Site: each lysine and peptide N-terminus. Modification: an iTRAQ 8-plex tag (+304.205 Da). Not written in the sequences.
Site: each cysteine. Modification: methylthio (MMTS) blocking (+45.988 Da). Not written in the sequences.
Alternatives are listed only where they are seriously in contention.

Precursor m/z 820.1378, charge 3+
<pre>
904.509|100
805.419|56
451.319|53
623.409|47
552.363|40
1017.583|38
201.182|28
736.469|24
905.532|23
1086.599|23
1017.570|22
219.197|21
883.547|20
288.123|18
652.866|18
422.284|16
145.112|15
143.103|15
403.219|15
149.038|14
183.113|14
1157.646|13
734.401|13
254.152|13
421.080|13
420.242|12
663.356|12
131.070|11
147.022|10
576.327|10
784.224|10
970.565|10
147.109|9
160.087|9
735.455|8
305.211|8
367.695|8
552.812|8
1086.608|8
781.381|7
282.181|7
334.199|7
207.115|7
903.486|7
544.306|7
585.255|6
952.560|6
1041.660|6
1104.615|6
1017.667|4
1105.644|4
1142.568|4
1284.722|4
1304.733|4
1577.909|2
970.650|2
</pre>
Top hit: DGVSAAVISAELASFLATK
Assignment confidence: 99%
Modified residues: only the fixed ones; Explained intensity: 43%; Backbone bonds with an ion: 11 of 18; Taxon: Homo sapiens; Precursor neutral mass: 2457.392 Da; Stretches of unproven order: G2-V3, A6-V7, A10-S14, F15-L16
Labelled peaks: 305.211 -> tag ion; 420.242 -> b1; 451.319 -> y1; 552.363 -> y2; 576.327 -> b3; 623.409 -> y3; 663.356 -> b4; 734.401 -> b5; 883.547 -> y5; 904.509 -> b7; 952.560 -> y6-H2O; 1017.583 -> b8; 1086.608 -> b9-H2O; 1104.615 -> b9; 1157.646 -> b10-H2O

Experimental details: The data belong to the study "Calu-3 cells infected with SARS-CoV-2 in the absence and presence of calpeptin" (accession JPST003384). Biological source: Homo sapiens. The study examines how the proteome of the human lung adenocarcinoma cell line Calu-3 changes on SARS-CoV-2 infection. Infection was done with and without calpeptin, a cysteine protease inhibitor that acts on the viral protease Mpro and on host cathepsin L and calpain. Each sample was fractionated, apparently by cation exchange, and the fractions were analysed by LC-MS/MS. The peptides come from proteins digested with trypsin. Spectra were acquired on TripleTOF 5600.